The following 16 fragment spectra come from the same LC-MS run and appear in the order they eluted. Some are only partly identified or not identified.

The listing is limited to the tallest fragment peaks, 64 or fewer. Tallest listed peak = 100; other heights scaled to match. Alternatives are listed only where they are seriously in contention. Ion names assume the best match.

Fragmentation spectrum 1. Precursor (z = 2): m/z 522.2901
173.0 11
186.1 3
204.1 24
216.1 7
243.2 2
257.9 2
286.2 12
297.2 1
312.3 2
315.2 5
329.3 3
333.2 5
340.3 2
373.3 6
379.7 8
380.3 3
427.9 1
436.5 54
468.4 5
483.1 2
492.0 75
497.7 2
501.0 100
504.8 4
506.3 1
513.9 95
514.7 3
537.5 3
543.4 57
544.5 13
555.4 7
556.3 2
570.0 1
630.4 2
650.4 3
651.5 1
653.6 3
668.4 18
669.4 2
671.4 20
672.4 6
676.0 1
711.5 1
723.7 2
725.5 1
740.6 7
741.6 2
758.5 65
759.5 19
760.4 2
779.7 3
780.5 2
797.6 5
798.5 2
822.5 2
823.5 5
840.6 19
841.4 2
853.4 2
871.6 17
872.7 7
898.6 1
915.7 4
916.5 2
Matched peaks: {"y2": 204.1, "y3": 333.2, "y5": 543.4, "y6": 671.4, "y7": 758.5, "y8": 871.6, "y8++": 436.5, "b1": 173.0, "b2": 286.2, "b3": 373.3, "b7": 840.6, "y2-H2O": 186.1, "y3-H2O": 315.2, "y7-H2O": 740.6, "y8-H2O": 853.4, "b7-H2O": 822.5, "b7-NH3": 823.5, "y5 M+1": 544.5, "y6 M+1": 672.4, "y7-H2O M+1": 741.6, "y7 M+1": 759.5, "b7 M+1": 841.4, "y8 M+1": 872.7}
Candidate peptides:
- [+43.0058]-EISKPIEGK (fairly high, 90%)
Precursor neutral mass: 1042.566 Da
Stretches of unproven order: P5-I6, G8-K9

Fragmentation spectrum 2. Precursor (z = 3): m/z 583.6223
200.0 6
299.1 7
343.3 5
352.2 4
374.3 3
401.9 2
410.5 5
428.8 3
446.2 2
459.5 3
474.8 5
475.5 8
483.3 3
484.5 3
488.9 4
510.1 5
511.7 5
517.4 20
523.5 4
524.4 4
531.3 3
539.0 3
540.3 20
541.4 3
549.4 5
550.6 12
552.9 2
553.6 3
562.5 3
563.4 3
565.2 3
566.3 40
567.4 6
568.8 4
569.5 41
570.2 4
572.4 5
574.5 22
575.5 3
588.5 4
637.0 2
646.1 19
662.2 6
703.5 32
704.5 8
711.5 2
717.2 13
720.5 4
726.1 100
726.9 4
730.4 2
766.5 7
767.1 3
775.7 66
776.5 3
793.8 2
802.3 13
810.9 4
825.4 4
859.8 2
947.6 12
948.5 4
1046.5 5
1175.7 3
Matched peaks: {"y3": 374.3, "y4": 475.5, "y5": 574.5, "y6": 703.5, "y7++": 401.9, "y8": 859.8, "y11++": 646.1, "y12++": 726.1, "y13++": 775.7, "y13+++": 517.4, "y14+++": 550.6, "b3": 299.1, "b6": 730.4, "b8": 947.6, "b9": 1046.5, "b14++": 802.3, "y12-H2O++ or y12-NH3++": 717.2, "y5 M+1": 575.5, "y6 M+1": 704.5, "b8 M+1": 948.5}
Candidate peptides:
- [+43.0058]-GVVC[+57.0215]DRC[+57.0215]GVEVTRAK (fairly high, 85%)
Precursor neutral mass: 1747.845 Da
Stretches of unproven order: D5-R6, R13-A14

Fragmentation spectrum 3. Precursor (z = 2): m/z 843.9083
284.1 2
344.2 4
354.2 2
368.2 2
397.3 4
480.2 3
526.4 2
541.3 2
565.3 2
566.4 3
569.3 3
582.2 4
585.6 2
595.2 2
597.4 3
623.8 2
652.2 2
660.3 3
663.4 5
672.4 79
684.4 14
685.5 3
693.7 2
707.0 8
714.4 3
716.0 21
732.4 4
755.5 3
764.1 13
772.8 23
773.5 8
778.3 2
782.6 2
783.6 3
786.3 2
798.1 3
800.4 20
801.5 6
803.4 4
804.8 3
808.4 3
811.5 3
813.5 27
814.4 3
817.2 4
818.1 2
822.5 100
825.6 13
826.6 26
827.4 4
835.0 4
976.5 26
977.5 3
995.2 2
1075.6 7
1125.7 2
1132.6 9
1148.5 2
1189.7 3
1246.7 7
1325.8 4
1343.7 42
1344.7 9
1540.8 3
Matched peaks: {"y2": 284.1, "y3": 397.3, "y4": 526.4, "y5": 597.4, "y6": 684.4, "y7": 813.5, "y8": 976.5, "y9": 1075.6, "y10": 1132.6, "y11": 1189.7, "y12": 1246.7, "y13": 1343.7, "y13++": 672.4, "y14++": 716.0, "y15++": 772.8, "b3": 344.2, "b15": 1540.8, "y13-H2O": 1325.8, "y14-H2O++": 707.0, "y15-H2O++": 764.1, "b5-H2O": 480.2, "b7-NH3": 595.2, "p-H2O++": 835.0, "y6 M+1": 685.5, "y7 M+1": 814.4, "y8 M+1": 977.5, "y13 M+1": 1344.7}
Candidate peptides:
- [+43.0058]-VNSPGGGVYESAEIHK (fairly high, 85%)
Precursor neutral mass: 1685.802 Da
Stretches of unproven order: none

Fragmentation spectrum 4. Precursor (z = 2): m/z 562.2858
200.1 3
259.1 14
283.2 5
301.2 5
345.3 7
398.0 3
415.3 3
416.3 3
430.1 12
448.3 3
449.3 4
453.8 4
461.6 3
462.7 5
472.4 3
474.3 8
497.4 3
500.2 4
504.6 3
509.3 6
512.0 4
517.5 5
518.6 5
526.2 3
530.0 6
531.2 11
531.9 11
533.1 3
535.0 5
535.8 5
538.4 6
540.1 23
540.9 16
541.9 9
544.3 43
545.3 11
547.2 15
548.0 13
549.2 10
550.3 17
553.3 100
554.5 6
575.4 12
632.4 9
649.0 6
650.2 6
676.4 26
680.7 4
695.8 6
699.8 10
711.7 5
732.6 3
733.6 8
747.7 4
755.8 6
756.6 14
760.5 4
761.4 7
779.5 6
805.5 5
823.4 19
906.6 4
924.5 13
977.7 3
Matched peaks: {"y3": 345.3, "y4": 474.3, "y5": 575.4, "y6": 676.4, "y7": 823.4, "y8": 924.5, "b2": 200.1, "b3": 301.2, "b4": 448.3, "b5": 549.2, "b7": 779.5, "y7-H2O": 805.5, "y8-H2O": 906.6, "b3-H2O": 283.2, "b6-H2O": 632.4, "b7-H2O": 761.4, "p-H2O++": 553.3}
Candidate peptides:
- [+43.0058]-GVTFTTEPTK (fairly high, 85%)
Precursor neutral mass: 1122.557 Da
Stretches of unproven order: G1-V2, P8-K10

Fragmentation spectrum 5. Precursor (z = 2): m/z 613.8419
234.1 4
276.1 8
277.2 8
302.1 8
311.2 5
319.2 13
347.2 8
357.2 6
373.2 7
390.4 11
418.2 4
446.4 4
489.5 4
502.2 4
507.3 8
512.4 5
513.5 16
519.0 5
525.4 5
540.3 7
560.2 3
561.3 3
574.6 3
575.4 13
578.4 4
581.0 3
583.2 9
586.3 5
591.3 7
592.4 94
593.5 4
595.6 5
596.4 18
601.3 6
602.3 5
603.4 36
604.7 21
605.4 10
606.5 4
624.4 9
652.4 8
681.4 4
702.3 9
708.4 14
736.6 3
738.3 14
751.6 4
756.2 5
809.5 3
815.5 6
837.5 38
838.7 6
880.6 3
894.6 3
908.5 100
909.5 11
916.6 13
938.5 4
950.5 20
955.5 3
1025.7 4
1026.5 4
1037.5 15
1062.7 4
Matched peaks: no assignments
Candidate peptides: no reliable match
Precursor neutral mass: 1225.669 Da

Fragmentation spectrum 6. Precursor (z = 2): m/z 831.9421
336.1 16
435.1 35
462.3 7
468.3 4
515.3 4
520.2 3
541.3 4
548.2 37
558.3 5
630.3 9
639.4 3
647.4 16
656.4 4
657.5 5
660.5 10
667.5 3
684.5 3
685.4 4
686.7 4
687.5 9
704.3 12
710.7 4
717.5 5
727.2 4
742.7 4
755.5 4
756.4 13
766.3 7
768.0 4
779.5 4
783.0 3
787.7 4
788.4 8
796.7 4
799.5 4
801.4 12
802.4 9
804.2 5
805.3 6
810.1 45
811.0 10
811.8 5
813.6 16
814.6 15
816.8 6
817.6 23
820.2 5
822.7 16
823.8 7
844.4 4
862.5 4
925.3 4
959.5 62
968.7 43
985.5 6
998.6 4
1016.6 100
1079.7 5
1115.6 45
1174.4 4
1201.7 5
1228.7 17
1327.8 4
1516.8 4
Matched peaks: {"y4": 462.3, "y6": 660.5, "y8": 862.5, "y9": 959.5, "y10": 1016.6, "y11": 1115.6, "y11++": 558.3, "y12": 1228.7, "y13": 1327.8, "b2": 336.1, "b3": 435.1, "b4": 548.2, "b5": 647.4, "b6": 704.3, "b7": 801.4, "b11": 1201.7, "b14": 1516.8, "y8-H2O": 844.4, "y10-H2O": 998.6, "b5-NH3": 630.3, "b9-H2O": 985.5, "a4": 520.2, "p-H2O++": 822.7}
Candidate peptides:
- [+57.0215]-YDVIVGPTTPTPAFK (medium, 70%)
Precursor neutral mass: 1661.870 Da

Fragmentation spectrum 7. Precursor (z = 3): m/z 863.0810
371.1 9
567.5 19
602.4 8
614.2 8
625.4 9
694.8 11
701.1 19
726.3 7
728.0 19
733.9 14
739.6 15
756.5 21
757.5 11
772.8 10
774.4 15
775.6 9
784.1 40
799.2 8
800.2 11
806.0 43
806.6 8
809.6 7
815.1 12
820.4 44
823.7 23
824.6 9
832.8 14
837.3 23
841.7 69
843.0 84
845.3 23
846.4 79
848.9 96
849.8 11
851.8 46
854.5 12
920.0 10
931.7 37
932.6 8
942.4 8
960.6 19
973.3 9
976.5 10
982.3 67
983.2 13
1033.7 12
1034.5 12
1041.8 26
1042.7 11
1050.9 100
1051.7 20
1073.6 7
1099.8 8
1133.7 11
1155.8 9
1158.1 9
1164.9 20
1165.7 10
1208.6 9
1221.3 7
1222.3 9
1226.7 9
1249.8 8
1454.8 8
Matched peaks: {"y6": 756.5, "y9": 1133.7, "y9++": 567.5, "y14++": 823.7, "y16++": 931.7, "y17++": 982.3, "y18++": 1050.9, "y18+++": 701.1, "y21+++": 806.0, "b5": 625.4, "b6": 726.3, "b8": 942.4, "b11": 1226.7, "b11++": 614.2, "b13": 1454.8, "b15++": 851.8, "b20++": 1164.9, "b21++": 1221.3, "b7-H2O": 809.6, "b15-H2O++": 843.0, "b3-H2O or y3-H2O": 371.1, "y19+++ or b19+++": 733.9, "b19++ or y19++": 1099.8, "y21++ or b11-H2O": 1208.6, "y6 M+1": 757.5}
Candidate peptides:
- [+43.0058]-ETDVHTTDGNILDFTEPNRELK (medium, 75%)
Precursor neutral mass: 2586.221 Da

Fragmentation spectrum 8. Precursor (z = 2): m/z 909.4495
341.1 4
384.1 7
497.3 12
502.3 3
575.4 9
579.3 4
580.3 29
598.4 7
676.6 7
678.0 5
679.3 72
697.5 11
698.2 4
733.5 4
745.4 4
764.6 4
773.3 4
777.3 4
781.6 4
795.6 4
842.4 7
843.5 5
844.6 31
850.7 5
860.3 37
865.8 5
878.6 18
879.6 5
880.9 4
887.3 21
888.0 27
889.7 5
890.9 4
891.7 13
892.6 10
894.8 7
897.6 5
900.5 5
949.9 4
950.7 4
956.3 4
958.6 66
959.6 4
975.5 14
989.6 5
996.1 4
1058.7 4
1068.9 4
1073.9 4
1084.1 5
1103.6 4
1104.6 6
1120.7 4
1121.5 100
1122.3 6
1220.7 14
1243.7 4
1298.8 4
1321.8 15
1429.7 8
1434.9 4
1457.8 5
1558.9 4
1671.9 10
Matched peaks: {"y5": 575.4, "y6": 676.6, "y8": 844.6, "y9": 958.6, "y10": 1121.5, "y11": 1220.7, "y12": 1321.8, "y13": 1434.9, "b3": 384.1, "b4": 497.3, "b5": 598.4, "b6": 697.5, "b7": 860.3, "b11": 1243.7, "b13": 1429.7, "b14": 1558.9, "b15": 1671.9, "y10-H2O": 1103.6, "y10-NH3": 1104.6, "b5-H2O": 580.3, "b6-H2O": 679.3, "b7-H2O": 842.4, "p-H2O++": 900.5, "y9 M+1": 959.6}
Candidate peptides:
- [+43.0058]-PDQLTVYNPATGEEIK (fairly high, 85%)
Precursor neutral mass: 1816.884 Da
Stretches of unproven order: P1-Q3, P9-A10, G12-E13

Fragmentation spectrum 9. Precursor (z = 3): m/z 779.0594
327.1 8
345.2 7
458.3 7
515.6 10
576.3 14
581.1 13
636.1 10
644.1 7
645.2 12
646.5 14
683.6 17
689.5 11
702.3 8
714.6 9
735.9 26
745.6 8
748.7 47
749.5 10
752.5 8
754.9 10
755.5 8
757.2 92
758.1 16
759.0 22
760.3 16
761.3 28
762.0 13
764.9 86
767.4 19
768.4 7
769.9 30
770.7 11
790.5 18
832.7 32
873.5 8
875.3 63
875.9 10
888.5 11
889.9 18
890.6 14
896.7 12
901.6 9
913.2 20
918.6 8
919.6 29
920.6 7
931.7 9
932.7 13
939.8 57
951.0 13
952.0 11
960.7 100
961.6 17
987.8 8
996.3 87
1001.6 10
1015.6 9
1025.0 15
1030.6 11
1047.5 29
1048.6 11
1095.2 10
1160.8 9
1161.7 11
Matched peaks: {"y4": 576.3, "y5": 689.5, "y5++": 345.2, "y6": 790.5, "y7": 919.6, "y9++": 581.1, "y15++": 960.7, "y16+++": 683.6, "b6": 755.5, "b7": 918.6, "b16++": 1030.6, "b17++": 1095.2, "y10++ or b10++": 645.2, "y8 or b8": 1047.5, "y7 M+1": 920.6}
Candidate peptides:
- [+43.0058]-MIKPIEYEQLQETLYHEK (medium, 80%)
Precursor neutral mass: 2334.156 Da

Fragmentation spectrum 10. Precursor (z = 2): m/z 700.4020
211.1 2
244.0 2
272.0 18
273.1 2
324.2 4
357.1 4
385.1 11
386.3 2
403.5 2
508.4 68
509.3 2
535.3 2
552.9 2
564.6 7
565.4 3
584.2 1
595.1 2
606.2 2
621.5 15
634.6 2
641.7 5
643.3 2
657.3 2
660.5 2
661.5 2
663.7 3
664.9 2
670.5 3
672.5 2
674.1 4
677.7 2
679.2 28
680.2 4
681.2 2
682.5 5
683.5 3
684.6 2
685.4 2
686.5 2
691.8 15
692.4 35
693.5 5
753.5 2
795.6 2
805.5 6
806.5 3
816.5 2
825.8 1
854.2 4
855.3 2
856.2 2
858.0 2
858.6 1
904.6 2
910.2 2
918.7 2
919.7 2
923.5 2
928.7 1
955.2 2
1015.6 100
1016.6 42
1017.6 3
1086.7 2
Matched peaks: {"y5": 692.4, "y7": 918.7, "y8": 1015.6, "y8++": 508.4, "y10++": 621.5, "b2": 272.0, "b3": 385.1, "a3": 357.1, "y5 M+1": 693.5, "y7 M+1": 919.7, "y8 M+1": 1016.6}
Candidate peptides:
- [+43.0058]-DLIPIIPYERK (fairly high, 85%)
Precursor neutral mass: 1398.789 Da
Stretches of unproven order: P7-K11

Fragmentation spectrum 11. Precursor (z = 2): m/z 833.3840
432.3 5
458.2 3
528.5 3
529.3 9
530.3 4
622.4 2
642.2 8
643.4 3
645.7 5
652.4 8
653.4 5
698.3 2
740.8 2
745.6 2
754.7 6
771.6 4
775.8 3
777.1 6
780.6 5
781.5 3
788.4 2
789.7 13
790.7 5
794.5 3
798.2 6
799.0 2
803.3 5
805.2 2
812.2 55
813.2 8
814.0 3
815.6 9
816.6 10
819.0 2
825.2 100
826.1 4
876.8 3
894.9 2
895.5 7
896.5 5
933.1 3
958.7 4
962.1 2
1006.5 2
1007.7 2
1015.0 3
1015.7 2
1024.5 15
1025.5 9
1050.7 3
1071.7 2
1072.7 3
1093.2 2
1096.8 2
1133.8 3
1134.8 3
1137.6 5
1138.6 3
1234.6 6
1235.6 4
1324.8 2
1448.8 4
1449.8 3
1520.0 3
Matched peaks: {"y4": 432.3, "y6": 652.4, "y8": 895.5, "y9": 1024.5, "y10": 1137.6, "b4": 458.2, "b5": 529.3, "b11": 1234.6, "b13": 1448.8, "y9-H2O": 1006.5, "b5 M+1": 530.3, "y9 M+1": 1025.5, "y10 M+1": 1138.6, "b11 M+1": 1235.6, "b13 M+1": 1449.8}
Candidate peptides:
- [+43.0058]-DIADAIEDQGYDVAK (medium, 80%)
Precursor neutral mass: 1664.753 Da

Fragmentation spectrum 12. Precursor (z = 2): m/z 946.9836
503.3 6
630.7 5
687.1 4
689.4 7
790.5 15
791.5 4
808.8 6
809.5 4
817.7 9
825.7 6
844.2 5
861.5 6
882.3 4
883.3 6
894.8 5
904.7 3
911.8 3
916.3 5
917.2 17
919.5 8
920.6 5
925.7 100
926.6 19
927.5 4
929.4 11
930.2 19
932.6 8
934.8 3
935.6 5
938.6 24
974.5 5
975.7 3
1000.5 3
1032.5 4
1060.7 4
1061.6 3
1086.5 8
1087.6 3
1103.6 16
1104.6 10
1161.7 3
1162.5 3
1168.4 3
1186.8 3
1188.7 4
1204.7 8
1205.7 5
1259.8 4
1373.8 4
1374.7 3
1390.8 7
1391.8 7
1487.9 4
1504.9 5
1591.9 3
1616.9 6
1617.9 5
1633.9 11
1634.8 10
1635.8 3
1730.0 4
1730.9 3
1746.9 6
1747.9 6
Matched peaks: {"y4": 503.3, "y5": 689.4, "y6": 790.5, "y7": 919.5, "y8": 1032.5, "y9": 1188.7, "y10": 1259.8, "b7": 861.5, "b8": 974.5, "b9": 1103.6, "b10": 1204.7, "b11": 1390.8, "b13": 1633.9, "b13++": 817.7, "b14": 1746.9, "b9-NH3": 1086.5, "b10-H2O": 1186.8, "b11-NH3": 1373.8, "b13-NH3": 1616.9, "b14-NH3": 1730.0, "y6 M+1": 791.5, "y7 M+1": 920.6, "b9-NH3 M+1": 1087.6, "b9 M+1": 1104.6, "b10 M+1": 1205.7, "b11-NH3 M+1": 1374.7, "b11 M+1": 1391.8, "b13-NH3 M+1": 1617.9, "b13 M+1": 1634.8, "b14-NH3 M+1": 1730.9, "b14 M+1": 1747.9}
Candidate peptides:
- [+43.0058]-SIFNEARLETWNELK (fairly high, 90%)
Precursor neutral mass: 1891.953 Da
Stretches of unproven order: S1-E5, N12-E13

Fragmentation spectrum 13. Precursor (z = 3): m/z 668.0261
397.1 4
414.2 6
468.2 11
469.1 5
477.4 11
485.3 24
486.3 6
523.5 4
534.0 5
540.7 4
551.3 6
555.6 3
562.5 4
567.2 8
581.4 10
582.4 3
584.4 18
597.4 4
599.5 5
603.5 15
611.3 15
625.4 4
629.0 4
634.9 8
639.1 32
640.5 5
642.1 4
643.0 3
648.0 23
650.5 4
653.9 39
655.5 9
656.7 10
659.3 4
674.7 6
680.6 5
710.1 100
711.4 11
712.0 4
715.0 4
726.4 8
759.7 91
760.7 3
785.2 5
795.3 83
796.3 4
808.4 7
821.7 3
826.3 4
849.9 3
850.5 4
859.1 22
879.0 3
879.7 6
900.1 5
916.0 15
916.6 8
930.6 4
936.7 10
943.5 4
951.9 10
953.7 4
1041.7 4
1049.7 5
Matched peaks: {"y5": 581.4, "y7": 808.4, "y9": 936.7, "y11++": 603.5, "y12++": 639.1, "y14++": 710.1, "y15++": 759.7, "y16++": 795.3, "y17++": 859.1, "y18++": 916.0, "y18+++": 611.3, "y19++": 951.9, "y19+++": 634.9, "b4": 414.2, "b5": 485.3, "b6": 584.4, "b7": 655.5, "b8": 726.4, "b10": 953.7, "b10++": 477.4, "b11++": 534.0, "b12++": 562.5, "b18++": 900.1, "b5-NH3 or b10-H2O++": 468.2, "b5 M+1": 486.3, "y5 M+1": 582.4}
Candidate peptides:
- [+43.0058]-GANQAVAAARLGAQVFMVGK (medium, 80%)
Precursor neutral mass: 2001.056 Da

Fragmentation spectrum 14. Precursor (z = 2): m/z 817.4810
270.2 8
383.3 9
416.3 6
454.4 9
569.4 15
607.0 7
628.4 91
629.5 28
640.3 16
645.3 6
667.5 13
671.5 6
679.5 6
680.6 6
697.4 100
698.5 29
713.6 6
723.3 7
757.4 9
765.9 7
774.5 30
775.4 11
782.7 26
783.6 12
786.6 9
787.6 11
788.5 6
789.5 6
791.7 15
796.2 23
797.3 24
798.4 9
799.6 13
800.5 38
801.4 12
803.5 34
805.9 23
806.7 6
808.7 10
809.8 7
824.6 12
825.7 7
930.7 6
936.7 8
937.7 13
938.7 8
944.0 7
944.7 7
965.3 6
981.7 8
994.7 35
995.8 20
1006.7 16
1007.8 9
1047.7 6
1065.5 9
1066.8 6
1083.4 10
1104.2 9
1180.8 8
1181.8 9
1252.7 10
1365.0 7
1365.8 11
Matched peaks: {"y4": 416.3, "y6": 628.4, "y8": 824.6, "y9": 937.7, "y10": 994.7, "y12": 1180.8, "b2": 270.2, "b3": 383.3, "b4": 454.4, "b5": 569.4, "b6": 640.3, "b7": 697.4, "b10": 1006.7, "y11-H2O": 1047.7, "b7-H2O": 679.5, "p-H2O++": 808.7, "y6 M+1": 629.5, "b7 M+1": 698.5, "y8 M+1": 825.7, "y9 M+1": 938.7, "y10 M+1": 995.8, "b10 M+1": 1007.8}
Candidate peptides:
- [+57.0215]-IVIADAGLPVPDGVLK (medium, 75%)
Precursor neutral mass: 1632.947 Da

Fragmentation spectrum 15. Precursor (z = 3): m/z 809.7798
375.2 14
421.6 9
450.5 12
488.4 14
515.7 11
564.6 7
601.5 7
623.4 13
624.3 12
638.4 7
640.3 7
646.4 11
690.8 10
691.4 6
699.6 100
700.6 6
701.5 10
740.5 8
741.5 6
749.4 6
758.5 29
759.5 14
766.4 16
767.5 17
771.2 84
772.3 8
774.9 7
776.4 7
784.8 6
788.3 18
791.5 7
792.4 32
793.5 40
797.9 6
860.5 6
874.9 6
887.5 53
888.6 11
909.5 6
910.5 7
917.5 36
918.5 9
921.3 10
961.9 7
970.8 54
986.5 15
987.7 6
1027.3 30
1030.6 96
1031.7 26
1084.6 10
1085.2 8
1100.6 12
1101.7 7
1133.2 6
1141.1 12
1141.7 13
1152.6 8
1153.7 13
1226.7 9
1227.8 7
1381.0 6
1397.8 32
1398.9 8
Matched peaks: {"y3": 375.2, "y4": 488.4, "y6": 701.5, "y7": 758.5, "y8": 887.5, "y9": 986.5, "y10": 1100.6, "y11++": 601.5, "y13": 1397.8, "y13++": 699.6, "y15++": 784.8, "b5": 646.4, "b7": 860.5, "b8": 917.5, "b9": 1030.6, "b9++": 515.7, "b10++": 564.6, "b11": 1226.7, "b14++": 771.2, "b17++": 921.3, "b18++": 970.8, "b19++": 1027.3, "b20++": 1084.6, "b21++": 1141.1, "y7-H2O": 740.5, "y8 M+1": 888.6, "b8 M+1": 918.5, "y9 M+1": 987.7, "b9 M+1": 1031.7, "y10 M+1": 1101.7, "b11 M+1": 1227.8, "y13 M+1": 1398.9}
Candidate peptides:
- [+57.0215]-RGVEFLTGLPVTNVEGNVIDLK (low, 60%)
Precursor neutral mass: 2426.318 Da

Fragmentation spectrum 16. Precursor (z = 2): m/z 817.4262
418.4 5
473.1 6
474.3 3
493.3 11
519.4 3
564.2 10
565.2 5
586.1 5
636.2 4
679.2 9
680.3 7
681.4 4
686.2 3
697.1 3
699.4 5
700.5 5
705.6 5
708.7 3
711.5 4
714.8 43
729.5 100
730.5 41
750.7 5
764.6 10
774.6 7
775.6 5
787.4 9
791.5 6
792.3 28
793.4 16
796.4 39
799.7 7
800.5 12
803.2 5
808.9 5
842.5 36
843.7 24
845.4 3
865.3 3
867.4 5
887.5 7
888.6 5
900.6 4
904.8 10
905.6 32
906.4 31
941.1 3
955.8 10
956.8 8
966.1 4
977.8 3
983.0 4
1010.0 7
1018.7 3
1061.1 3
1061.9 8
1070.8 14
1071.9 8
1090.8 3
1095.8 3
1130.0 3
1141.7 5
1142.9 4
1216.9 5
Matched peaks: {"y5": 519.4, "y7": 729.5, "y8": 842.5, "y9": 955.8, "y10": 1070.8, "y11": 1141.7, "y15++": 714.8, "b5": 493.3, "b6": 564.2, "b7": 679.2, "b8": 792.3, "b9": 905.6, "y7-H2O": 711.5, "b9-H2O": 887.5, "y7 M+1": 730.5, "b8 M+1": 793.4, "y8 M+1": 843.7, "y10 M+1": 1071.9, "y11 M+1": 1142.9}
Candidate peptides:
- [+43.0058]-YGDGGADLLPLTGLTK (fairly high, 85%)
Precursor neutral mass: 1632.838 Da
Stretches of unproven order: G2-G5, P10-L11, T12-K16

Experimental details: Material from Bacillus subtilis subsp. subtilis str. 168 was analysed. Experimental condition: strain: 168 trp+; material: cells; extract: Lys-C digest; method: LTQ Orbitrap Elite, CID. The spectra were recorded with CID fragmentation. Fragment m/z values are accurate only to about 0.5.